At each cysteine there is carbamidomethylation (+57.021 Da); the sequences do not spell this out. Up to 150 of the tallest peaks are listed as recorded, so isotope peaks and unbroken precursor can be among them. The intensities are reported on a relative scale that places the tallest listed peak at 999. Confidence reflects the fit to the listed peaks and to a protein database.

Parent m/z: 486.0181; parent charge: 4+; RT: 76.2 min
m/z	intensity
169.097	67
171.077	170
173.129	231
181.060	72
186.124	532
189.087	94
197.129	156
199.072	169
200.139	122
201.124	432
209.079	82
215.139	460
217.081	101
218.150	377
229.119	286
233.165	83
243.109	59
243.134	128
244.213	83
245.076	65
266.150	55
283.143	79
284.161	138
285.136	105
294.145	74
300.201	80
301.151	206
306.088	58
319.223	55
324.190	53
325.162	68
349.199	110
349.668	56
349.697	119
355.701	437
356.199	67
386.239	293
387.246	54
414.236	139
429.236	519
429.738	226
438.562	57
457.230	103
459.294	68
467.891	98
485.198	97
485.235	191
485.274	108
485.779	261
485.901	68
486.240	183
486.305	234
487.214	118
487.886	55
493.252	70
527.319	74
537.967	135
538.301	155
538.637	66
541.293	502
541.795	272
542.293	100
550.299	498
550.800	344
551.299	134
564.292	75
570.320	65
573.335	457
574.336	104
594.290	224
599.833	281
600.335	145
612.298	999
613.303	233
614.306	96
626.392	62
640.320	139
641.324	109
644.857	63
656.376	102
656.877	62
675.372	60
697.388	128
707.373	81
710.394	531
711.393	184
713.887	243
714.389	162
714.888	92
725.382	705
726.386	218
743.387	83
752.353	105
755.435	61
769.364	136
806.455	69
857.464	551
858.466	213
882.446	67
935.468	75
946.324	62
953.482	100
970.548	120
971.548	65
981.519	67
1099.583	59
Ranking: {"ESIGKDIVEIFHNQLAK": "secure, 99%"}
Calculated monoisotopic mass: 1940.0367 Da
Precursor mass error: +3.4 ppm
Share of listed intensity explained: 71%
Cleavages seen: 12 of 16
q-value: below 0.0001
Stretches of unproven order: E1-S2, G4-K5, Q14-L15, A16-K17
Annotated peaks:
218.150 → y2+
459.294 → y4+
573.335 → y5+
710.394 → y6+
355.701 → y6++
857.464 → y7+
429.236 → y7++
970.548 → y8+
324.190 → y8+++
1099.583 → y9+
550.299 → y9++
599.833 → y10++
656.376 → y11++
713.887 → y12++
537.967 → y14+++
217.081 → b2+
743.387 → b7+
200.139 → y2-H2O+
201.124 → y2-NH3+
541.293 → y9-H2O++
199.072 → b2-H2O+
612.298 → b6-H2O+
725.382 → b7-H2O+
189.087 → a2+
186.124 → int(GK)
215.139 → int(EI-CO)
229.119 → int(DI)
243.109 → int(NQ)
243.134 → int(EI)
285.136 → int(FH)
301.151 → int(GKD)
386.239 → int(SIGK)
414.236 → int(IGKD)
457.230 → int(DIVE)
493.252 → int(HNQL)
387.246 → int(SIGK) iso1
429.738 → y7++ iso1
538.301 → y14+++ iso1
538.637 → y14+++ iso2
541.795 → y9-H2O++ iso1
542.293 → y9-H2O++ iso2
550.800 → y9++ iso1
551.299 → y9++ iso2
574.336 → y5+ iso1
600.335 → y10++ iso1
613.303 → b6-H2O+ iso1
614.306 → b6-H2O+ iso2
656.877 → y11++ iso1
711.393 → y6+ iso1
714.389 → y12++ iso1
714.888 → y12++ iso2
726.386 → b7-H2O+ iso1
858.466 → y7+ iso1
971.548 → y8+ iso1

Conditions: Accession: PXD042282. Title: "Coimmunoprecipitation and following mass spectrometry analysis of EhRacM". The analysed material came from Entamoeba histolytica HM-1:IMSS. Recorded for this sample: strain: HM-1:IMSS; material: trophozoites; genotype: HA-EhRacM overexpression; treatment: DSP crosslinking; medium: BIS medium; extract: anti-HA co-immunoprecipitation eluate. Protein cleavage by trypsin. Source instrument: Orbitrap Fusion Lumos.